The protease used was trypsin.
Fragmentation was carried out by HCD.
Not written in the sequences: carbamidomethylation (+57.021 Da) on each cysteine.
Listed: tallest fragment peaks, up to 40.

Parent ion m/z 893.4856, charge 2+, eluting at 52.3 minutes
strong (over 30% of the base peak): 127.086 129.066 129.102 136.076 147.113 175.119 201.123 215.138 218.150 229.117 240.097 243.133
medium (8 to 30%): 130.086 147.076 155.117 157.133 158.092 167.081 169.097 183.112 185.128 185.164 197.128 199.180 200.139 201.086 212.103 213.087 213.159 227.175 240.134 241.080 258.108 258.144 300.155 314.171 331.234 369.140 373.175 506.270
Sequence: no confident match
Precursor neutral mass: 1784.957 Da